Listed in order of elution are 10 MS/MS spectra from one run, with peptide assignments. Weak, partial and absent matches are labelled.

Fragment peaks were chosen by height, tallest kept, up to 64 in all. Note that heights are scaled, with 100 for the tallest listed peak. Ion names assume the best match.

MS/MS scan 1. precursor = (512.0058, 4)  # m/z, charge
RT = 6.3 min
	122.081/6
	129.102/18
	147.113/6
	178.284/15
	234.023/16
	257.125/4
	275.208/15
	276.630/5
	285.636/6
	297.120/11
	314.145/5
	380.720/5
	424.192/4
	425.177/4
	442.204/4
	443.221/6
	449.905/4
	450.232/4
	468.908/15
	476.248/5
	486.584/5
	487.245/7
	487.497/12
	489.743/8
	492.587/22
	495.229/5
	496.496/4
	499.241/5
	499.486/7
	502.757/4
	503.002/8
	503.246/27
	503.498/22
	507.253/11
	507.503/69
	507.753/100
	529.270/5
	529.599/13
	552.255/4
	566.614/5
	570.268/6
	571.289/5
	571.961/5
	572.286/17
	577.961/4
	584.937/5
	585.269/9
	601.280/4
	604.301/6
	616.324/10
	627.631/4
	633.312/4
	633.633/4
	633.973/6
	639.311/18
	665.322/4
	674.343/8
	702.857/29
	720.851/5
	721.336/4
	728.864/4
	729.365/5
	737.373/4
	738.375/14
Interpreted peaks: nothing assigned
Peptide matches: none found

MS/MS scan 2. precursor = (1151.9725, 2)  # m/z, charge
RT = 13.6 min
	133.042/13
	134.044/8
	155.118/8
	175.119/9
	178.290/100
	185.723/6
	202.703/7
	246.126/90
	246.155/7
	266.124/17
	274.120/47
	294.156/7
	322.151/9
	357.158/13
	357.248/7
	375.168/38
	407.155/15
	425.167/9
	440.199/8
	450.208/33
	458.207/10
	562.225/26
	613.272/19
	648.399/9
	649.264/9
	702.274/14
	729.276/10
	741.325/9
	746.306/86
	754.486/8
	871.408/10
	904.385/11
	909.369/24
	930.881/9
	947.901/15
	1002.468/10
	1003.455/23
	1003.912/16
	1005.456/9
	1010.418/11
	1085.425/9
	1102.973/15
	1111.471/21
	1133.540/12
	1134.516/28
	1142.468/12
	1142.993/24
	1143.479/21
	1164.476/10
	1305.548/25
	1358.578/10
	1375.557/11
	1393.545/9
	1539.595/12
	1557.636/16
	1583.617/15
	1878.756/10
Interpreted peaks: nothing assigned
Peptide matches: none found
Seems to contain ions of: C(cam)LTTNEYDGHTTYPSHQYD, 2+, precursor 1151.47. Ions: y1 134.044, b2 274.120, b3 375.168, y3 425.167, y4 562.225, y6 746.306, y7 909.369, y8 1010.418, y9 1111.471, y11 1305.548

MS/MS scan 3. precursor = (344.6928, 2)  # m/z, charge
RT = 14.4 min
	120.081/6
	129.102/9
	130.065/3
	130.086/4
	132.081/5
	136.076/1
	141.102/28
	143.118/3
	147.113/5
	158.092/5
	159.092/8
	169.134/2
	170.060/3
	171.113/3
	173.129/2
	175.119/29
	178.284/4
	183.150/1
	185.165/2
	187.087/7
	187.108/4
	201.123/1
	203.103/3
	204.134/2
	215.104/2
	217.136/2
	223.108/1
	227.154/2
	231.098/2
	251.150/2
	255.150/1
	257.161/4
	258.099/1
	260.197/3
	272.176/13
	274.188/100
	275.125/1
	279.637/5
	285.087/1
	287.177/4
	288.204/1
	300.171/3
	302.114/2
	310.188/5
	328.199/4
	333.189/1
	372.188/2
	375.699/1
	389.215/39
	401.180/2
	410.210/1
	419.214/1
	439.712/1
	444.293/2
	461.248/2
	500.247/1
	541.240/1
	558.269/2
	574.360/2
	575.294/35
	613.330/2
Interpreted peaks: nothing assigned
Peptide matches: unidentified

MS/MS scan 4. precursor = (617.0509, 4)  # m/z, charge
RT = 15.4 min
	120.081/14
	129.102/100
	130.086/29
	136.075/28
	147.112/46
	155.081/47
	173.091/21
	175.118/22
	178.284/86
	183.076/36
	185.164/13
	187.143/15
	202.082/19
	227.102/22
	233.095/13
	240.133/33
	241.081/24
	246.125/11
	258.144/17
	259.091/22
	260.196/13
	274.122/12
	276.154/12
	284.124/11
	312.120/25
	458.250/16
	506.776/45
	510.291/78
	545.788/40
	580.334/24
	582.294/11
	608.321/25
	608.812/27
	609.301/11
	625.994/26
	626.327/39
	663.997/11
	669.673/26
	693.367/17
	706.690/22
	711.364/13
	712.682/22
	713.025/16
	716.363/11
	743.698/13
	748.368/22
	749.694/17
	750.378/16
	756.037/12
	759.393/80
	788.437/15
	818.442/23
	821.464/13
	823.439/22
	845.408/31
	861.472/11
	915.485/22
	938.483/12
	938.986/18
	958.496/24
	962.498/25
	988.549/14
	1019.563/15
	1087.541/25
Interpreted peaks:
- y1, 147.112
- y2, 260.196
- y3^2+, 187.143
- y8, 988.549
- y13^2+, 759.393
- y14^2+, 823.439
- y16^2+, 938.483
- y16^3+, 625.994
- y17^3+, 669.673
- y18^3+, 712.682
- y1-H2O, 129.102
- y1-NH3, 130.086
- y13-H2O^2+, 750.378
- b2-H2O, 183.076
- b3-H2O, 312.120
- a2, 173.091
- y16^3+ isotope, 626.327
- y16^2+ isotope, 938.986
Peptide matches:
1) EAEEMTEKPEMTAEEKQTLLK [90%]
Molecular formula: C103H173N25O40S2 | Error: +1.3 ppm | Share of listed intensity explained: 35% | Source protein: Cilia- and flagella-associated protein 36 (Cfap36, Q8C6E0) | Residues whose order the peaks leave open: E1-E3, T6-E7, P9-A13, E14-T18

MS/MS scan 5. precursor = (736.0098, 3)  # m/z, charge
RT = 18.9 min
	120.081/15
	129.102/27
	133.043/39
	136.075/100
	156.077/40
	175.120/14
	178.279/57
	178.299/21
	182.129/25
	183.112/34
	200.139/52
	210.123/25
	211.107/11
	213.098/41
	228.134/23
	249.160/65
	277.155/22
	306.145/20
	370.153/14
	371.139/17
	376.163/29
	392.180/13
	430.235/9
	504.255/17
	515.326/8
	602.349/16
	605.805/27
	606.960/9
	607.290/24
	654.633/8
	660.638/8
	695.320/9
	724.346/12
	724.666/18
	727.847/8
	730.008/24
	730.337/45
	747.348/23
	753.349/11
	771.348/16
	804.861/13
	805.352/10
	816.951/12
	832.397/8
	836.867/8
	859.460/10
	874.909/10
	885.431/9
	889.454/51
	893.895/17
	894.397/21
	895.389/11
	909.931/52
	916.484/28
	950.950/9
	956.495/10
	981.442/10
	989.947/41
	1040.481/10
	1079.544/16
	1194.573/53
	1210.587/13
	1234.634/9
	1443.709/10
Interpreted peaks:
- y1, 156.077
- y2, 213.098
- y3, 376.163
- y4, 504.255
- y11^2+, 747.348
- y12^2+, 804.861
- y14^2+, 909.931
- y14^3+, 606.960
- y15^2+, 989.947
- b2, 228.134
- b2-H2O, 210.123
- b2-NH3, 211.107
- b3-H2O, 370.153
- b3-NH3, 371.139
- b6-H2O, 695.320
- a2, 200.139
- parent-H2O^3+, 730.008
- parent-NH3^3+, 730.337
- imm F, 120.081
- imm C(cam), 133.043
- imm Y, 136.075
Peptide matches:
1) QVC(cam)PLDNREWEFQKYGH [99%]
Molecular formula: C98H140N28O29S | Error: +0.6 ppm | Share of listed intensity explained: 44% | Source protein: E3 ubiquitin-protein ligase RBX1 (Rbx1, P62878) | Residues whose order the peaks leave open: Q1-V2, P4-L5, N7-Q13
Probable second peptide in the scan: YIDYGNTEILNR, 2+, precursor 735.87. Ions: y1 175.120, b2 277.155, b3 392.180, y4 515.326, y7 859.460, y8 916.484, y9 1079.544, y10 1194.573

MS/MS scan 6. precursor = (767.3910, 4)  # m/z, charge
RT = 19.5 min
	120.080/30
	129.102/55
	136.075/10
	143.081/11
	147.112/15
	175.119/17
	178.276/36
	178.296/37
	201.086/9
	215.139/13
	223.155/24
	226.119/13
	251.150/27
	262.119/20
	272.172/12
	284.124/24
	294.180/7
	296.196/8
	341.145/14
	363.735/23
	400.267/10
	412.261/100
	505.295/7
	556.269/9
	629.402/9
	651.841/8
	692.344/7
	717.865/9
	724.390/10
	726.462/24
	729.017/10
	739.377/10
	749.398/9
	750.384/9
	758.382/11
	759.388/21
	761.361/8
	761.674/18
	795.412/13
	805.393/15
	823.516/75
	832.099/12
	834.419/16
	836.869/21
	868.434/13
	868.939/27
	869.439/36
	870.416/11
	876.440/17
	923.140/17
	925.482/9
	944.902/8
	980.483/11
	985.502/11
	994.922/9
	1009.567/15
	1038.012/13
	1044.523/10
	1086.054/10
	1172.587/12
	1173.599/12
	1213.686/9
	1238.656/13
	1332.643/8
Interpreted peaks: nothing assigned
Peptide matches: not identified

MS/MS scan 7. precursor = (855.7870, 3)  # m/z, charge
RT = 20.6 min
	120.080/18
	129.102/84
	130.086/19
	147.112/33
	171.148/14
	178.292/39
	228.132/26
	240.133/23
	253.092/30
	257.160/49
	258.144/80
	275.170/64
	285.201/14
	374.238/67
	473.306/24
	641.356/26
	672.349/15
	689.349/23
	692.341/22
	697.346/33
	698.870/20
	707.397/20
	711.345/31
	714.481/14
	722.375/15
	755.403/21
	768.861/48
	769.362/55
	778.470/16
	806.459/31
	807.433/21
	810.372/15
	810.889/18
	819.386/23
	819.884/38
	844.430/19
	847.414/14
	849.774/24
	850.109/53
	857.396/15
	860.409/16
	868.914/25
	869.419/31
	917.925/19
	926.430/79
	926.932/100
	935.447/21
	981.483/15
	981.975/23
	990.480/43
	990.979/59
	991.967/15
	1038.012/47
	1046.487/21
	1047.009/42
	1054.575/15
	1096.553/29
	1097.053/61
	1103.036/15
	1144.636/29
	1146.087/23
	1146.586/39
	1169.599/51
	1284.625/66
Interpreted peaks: nothing assigned
Peptide matches: no confident match

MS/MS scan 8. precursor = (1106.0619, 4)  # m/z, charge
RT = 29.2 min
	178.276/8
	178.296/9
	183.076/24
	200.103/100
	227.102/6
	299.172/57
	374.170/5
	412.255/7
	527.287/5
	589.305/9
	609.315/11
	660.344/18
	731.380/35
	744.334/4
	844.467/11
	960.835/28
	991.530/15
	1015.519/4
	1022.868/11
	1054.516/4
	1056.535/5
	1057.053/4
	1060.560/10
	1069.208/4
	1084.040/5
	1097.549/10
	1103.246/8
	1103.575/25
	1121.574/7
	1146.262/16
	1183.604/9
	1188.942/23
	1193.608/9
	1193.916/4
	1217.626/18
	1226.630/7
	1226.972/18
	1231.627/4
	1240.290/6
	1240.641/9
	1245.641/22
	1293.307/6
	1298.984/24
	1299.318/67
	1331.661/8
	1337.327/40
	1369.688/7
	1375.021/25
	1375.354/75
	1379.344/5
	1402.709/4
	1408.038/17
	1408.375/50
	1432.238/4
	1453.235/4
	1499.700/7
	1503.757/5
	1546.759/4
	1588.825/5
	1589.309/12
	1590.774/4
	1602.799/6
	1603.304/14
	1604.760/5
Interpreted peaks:
- y5, 589.305
- y6, 660.344
- y7, 731.380
- y8, 844.467
- y9, 991.530
- y11, 1217.626
- y11^2+, 609.315
- y25^3+, 960.835
- y26^3+, 1022.868
- y27^3+, 1060.560
- y28^3+, 1103.246
- y29^3+, 1146.262
- y30^3+, 1188.942
- y31^3+, 1226.630
- y32^3+, 1245.641
- y33^3+, 1298.984
- y34^3+, 1337.327
- y35^3+, 1375.021
- y36^3+, 1408.038
- b2, 200.103
- b3, 299.172
- b4, 412.255
- b5, 527.287
- b7, 744.334
- b27^2+, 1602.799
- y25-NH3^2+, 1432.238
- b2-NH3, 183.076
- PE internal, 227.102
- PEF internal, 374.170
- y28^3+ isotope, 1103.575
- y31^3+ isotope, 1226.972
- y33^3+ isotope, 1299.318
- y35^3+ isotope, 1375.354
- y36^3+ isotope, 1408.375
- b27^2+ isotope, 1603.304
Peptide matches:
1) AQVLDC(cam)GLQEQLWPHMESLRPRPSVYIPEFIAANQTAR [90%]
Molecular formula: C196H306N56O57S2 | Error: -0.5 ppm | Share of listed intensity explained: 82% | Source protein: Inositol-3-phosphate synthase 1 (Isyna1, Q9JHU9) | Residues whose order the peaks leave open: A1-Q2, P14-I27, P28-E29, N34-R38

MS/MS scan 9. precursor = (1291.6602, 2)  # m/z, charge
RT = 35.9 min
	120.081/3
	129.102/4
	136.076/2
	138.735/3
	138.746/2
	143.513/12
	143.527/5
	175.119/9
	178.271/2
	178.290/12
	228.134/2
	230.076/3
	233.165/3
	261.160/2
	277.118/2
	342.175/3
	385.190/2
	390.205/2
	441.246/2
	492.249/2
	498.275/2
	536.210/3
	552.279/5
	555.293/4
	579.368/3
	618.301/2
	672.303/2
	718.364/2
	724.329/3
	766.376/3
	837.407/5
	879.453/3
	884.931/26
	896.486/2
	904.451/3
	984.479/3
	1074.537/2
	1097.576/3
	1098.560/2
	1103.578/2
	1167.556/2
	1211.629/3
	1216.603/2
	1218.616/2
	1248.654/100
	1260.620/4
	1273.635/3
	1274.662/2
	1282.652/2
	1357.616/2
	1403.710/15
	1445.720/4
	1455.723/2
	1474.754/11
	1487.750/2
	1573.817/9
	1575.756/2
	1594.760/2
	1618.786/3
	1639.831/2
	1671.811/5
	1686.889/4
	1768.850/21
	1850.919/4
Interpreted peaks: nothing assigned
Peptide matches: not identified
Seems to contain ions of: INNVIDNLIVAPGTFEVQIEEVR, 2+, precursor 1291.70. Ions: y1 175.119, b2 228.134, b3 342.175, b4 441.246, b8 896.486, y12 1403.710, y13 1474.754, y14 1573.817

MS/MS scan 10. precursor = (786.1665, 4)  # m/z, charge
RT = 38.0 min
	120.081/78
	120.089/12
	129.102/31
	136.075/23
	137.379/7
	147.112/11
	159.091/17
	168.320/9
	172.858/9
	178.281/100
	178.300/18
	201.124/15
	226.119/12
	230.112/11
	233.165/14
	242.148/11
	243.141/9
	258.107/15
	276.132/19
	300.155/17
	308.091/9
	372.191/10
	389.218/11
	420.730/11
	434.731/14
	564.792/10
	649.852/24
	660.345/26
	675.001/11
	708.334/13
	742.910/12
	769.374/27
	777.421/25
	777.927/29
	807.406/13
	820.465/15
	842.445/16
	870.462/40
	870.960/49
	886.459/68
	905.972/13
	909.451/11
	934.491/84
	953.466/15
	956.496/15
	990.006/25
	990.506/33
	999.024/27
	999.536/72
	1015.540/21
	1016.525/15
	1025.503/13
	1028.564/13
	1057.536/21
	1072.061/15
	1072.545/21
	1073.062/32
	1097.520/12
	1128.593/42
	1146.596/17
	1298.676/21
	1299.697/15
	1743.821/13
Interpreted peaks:
- y1, 147.112
- y6, 708.334
- y7, 807.406
- y9, 1057.536
- y10, 1128.593
- y10^2+, 564.792
- y12, 1298.676
- y12^2+, 649.852
- y15^2+, 777.421
- y17^2+, 870.462
- y18^2+, 905.972
- y19^2+, 934.491
- y21^2+, 1072.061
- b2, 243.141
- b8, 886.459
- b9, 999.536
- b10, 1146.596
- y1-H2O, 129.102
- y20-NH3^2+, 990.006
- b2-NH3, 226.119
- b7-H2O, 769.374
- b8-H2O^2+, 434.731
- b20-NH3^2+, 999.024
- QT internal, 230.112
- ALG internal, 242.148
- AGE internal, 258.107
- FQ internal, 276.132
- imm F, 120.081
- y15^2+ isotope, 777.927
- y17^2+ isotope, 870.960
- y20-NH3^2+ isotope, 990.506
Peptide matches:
1) NKLSDQTVLFQGAGEAALGIAHLVVMAMEK [90%]
Molecular formula: C138H229N37O42S2 | Error: +0.2 ppm | Share of listed intensity explained: 61% | Source protein: NADP-dependent malic enzyme (Me1, P06801) | Residues whose order the peaks leave open: N1-K2, L3-V8, G14-E15, A16-L18, G19-I20, H22-L23, V25-E29

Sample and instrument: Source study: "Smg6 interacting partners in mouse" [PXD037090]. The sample was sourced from Mus musculus. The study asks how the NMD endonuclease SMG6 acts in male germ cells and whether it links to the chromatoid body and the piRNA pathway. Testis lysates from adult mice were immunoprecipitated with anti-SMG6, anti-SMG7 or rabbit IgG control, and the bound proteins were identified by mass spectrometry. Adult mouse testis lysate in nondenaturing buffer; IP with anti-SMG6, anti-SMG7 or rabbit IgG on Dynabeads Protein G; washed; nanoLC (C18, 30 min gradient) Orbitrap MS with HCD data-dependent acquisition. The sample: material: chromatoid body from testis; genotype: Smg6 germ-cell conditional knockout (Ngn3-Cre); extract: DDX4 immunoprecipitation (chromatoid body isolation). Protease for the digest: trypsin. Acquisition: HCD on LTQ Orbitrap Elite.